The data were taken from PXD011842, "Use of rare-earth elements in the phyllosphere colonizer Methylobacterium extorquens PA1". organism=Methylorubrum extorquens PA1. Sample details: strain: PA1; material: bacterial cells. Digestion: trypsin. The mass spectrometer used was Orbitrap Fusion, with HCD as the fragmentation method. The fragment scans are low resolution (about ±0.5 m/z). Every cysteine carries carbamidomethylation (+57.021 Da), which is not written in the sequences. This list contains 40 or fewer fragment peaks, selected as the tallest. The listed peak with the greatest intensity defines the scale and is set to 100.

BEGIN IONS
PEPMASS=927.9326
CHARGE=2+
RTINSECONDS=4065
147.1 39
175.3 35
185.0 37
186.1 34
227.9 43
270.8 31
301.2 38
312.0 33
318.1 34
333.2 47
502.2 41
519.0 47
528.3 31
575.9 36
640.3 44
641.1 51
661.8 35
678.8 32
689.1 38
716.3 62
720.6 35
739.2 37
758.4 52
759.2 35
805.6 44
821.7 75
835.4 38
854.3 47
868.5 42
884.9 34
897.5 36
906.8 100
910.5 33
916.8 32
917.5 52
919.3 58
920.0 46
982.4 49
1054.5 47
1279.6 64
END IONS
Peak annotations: y(1) 175.3 | b(3) 333.2 | y(11)++ 640.3 | y(15)++ 835.4 | y(7) 868.5 | prec-H2O++ 919.3 | y(8) 1054.5 | y(11) 1279.6
Peptide: (+43.01)-AAFGGEGPAWEAENLHR, likely
Precursor neutral mass: 1853.851 Da